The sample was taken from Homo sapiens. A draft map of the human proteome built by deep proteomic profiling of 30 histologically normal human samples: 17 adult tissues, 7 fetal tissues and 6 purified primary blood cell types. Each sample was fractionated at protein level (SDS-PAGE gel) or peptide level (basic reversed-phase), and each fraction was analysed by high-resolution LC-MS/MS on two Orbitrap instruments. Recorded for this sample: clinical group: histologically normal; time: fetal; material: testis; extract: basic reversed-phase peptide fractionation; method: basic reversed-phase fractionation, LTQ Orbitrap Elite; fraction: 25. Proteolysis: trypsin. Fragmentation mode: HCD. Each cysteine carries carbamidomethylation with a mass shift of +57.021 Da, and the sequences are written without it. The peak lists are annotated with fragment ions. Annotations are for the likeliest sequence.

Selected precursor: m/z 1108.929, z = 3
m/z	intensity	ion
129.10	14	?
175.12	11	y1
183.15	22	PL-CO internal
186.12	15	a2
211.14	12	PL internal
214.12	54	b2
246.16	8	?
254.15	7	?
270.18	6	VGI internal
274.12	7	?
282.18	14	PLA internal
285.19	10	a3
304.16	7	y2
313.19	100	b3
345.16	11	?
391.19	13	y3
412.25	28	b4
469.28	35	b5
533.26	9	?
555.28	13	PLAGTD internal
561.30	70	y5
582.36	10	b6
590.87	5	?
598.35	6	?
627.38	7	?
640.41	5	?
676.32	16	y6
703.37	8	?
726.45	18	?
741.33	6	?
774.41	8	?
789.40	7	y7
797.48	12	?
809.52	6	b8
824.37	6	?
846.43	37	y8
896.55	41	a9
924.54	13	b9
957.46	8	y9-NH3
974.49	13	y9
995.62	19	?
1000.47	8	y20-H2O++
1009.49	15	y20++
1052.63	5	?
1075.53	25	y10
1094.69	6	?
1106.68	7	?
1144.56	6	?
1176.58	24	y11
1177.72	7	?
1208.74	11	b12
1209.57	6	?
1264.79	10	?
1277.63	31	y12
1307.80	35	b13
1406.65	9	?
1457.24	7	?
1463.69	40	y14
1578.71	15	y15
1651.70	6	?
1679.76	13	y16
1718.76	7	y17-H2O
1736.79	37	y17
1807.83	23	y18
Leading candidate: [Carbamyl]-GIVVGIKVDKGVVPLAGTDGETTTQGLDGLSER
Est. probability: 99%
Modified residues: carbamylation on the N-terminus
Theoretical neutral mass: 3323.7573 Da
Taxon: Homo sapiens
Measured neutral mass: 3323.765 Da
Residues the ladder does not order: G1-I2, K7-V8, K10-V12, P14-L15, G20-E21, G29-L30